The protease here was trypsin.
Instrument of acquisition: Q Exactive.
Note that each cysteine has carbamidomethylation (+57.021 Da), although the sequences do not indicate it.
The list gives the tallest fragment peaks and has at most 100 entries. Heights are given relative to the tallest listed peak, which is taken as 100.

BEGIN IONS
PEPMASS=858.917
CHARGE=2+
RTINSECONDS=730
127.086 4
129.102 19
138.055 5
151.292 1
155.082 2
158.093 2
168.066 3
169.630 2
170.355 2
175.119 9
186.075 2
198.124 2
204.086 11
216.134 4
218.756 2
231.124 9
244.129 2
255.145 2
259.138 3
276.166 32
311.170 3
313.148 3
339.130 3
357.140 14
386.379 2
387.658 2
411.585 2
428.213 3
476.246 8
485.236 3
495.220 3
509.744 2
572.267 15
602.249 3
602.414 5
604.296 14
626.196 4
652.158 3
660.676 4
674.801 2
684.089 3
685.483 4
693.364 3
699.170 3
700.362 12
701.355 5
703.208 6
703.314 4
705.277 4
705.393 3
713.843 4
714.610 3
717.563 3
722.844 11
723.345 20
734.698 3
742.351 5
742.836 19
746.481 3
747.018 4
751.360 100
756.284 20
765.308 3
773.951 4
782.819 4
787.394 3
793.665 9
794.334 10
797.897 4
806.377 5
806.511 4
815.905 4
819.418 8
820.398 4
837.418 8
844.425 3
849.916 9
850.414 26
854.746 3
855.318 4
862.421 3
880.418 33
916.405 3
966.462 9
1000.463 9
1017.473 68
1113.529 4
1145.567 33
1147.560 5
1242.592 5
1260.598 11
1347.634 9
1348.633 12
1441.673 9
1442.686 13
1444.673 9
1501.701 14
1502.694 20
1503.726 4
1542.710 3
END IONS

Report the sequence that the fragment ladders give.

In neutral form, the 2+ precursor at m/z 858.917 has a mass of 1715.819 Da.

Reading from the C-terminal end, the y series starts at water plus a proton (19.018):
y1 175.119: +156.101 = R
y2 276.166: +101.047 = T
y4 476.246: +200.080 = a gap that could be A + E
y 880.418: +404.172 = a gap of unknown composition
y 1017.473: +137.055 = H
y 1145.567: +128.094 = K
y 1260.598: +115.031 = D
y 1347.634: +87.036 = S
y 1444.673: +97.039 = P
y 1501.701: +57.028 = G
Difference between MH+ and the last y ion: 215.13 = a gap that could be K + S

The b ladder begins at 1.007 (a proton) and is read from the N-terminus:
b2 216.134: +215.127 = a gap that could be K + S
b 572.267: +356.133 = a gap of unknown composition
b 700.362: +128.095 = K
b 837.418: +137.056 = H
b 966.462: +129.044 = E
b 1113.529: +147.067 = F
b 1441.673: +328.144 = a gap of unknown composition
b 1542.710: +101.037 = T
Step from the final b ion to the whole peptide (MH+ - H2O): 156.11 = R

Between the cleavages of b 1113.529 and y 476.246, by the precursor mass: 128.06 = Q

The steps fix <215.127>GPSDKHEFQ<200.080>TR, where a mass stands for residues that they leave open.

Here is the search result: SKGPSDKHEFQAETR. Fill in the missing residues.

SK accounts for the 215.127 gap (calc. 215.127).
AE accounts for the 200.080 gap (calc. 200.080).
Total: 1715.823 Da calculated, 1715.819 Da from the precursor.

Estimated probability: 99%
Peaks accounted for: internal GP-28 at 127.086; internal GP at 155.082; y1-17 at 158.093; y1 at 175.119; b2-18 at 198.124; b2 at 216.134; internal DK at 244.129; b3-18 at 255.145; y2-17 at 259.138; y2 at 276.166; internal GPSD at 357.140; internal PSDK at 428.213; y4 at 476.246; b6 at 572.267; b7 at 700.362; y12-18^2+ at 713.843; y12^2+ at 722.844; y13-18^2+ at 742.351; y13-17^2+ at 742.836; b8-18 at 819.418; b8-17 at 820.398; b8 at 837.418; precursor-18^2+ at 849.916; precursor-17^2+ at 850.414; y7 at 880.418; b9 at 966.462; y8 at 1017.473; b10 at 1113.529; y9 at 1145.567; y10-18 at 1242.592; y10 at 1260.598; y11 at 1347.634; y11 13C at 1348.633; b13 at 1441.673; b13 13C at 1442.686; y12 at 1444.673; y13 at 1501.701; y13 13C at 1502.694; b14 at 1542.710